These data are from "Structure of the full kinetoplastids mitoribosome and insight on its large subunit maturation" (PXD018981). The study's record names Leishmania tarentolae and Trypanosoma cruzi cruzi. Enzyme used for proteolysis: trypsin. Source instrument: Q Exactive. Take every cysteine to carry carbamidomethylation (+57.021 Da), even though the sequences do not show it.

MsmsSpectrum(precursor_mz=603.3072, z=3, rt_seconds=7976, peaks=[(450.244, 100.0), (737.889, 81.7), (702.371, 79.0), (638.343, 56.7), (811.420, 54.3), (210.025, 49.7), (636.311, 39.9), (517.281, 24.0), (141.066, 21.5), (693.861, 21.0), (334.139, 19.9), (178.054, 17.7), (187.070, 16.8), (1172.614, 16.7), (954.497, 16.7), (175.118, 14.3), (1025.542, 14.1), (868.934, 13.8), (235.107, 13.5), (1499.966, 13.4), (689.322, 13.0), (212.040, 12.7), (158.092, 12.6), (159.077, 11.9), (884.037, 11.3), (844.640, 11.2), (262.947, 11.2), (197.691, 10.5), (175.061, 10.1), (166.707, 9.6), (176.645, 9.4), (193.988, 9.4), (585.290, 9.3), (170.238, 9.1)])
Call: ADFAQIERQIADFGAR
Estimated confidence: 0.99
Close rivals: none found
Calculated monoisotopic mass: 1806.9013 Da; Intensity explained: 67%; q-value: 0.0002; Neutral mass: 1806.900 Da
Fragment annotation:
* 158.092 = y1-NH3
* 159.077 = a2
* 175.118 = y1
* 187.070 = b2
* 334.139 = b3
* 450.244 = y4
* 517.281 = y9++
* 636.311 = y6
* 638.343 = y11++
* 693.861 = y12-NH3++
* 702.371 = y12++
* 737.889 = y13++
* 811.420 = y14++
* 868.934 = y15++
* 1172.614 = b10